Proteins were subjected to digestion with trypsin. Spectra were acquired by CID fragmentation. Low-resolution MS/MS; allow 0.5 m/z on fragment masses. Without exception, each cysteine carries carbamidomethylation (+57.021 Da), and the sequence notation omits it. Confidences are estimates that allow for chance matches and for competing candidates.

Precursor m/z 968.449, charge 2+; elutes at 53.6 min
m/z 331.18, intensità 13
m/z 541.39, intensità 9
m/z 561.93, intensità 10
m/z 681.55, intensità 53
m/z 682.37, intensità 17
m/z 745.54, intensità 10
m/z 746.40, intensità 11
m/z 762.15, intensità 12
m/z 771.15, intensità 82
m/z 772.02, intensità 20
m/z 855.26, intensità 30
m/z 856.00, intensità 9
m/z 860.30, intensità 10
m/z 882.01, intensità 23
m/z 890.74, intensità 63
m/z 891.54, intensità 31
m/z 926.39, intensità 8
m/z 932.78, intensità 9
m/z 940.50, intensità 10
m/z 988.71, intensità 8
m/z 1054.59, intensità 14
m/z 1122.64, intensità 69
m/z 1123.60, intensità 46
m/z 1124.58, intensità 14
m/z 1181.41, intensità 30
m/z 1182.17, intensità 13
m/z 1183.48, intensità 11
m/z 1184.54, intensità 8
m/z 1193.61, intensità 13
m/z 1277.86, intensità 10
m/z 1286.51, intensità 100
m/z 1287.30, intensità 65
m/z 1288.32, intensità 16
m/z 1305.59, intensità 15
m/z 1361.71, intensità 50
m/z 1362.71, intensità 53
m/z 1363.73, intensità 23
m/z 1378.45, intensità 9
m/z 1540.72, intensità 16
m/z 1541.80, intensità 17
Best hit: LIAEGFGEEDEGADSQLR
Posterior probability: 0.60
Alternatives: another sequence or form (0.40)
Measured neutral mass: 1934.883 Da
Ion assignments: [(746.40, "y7"), (1305.59, "y12"), (855.26, "y16²⁺")]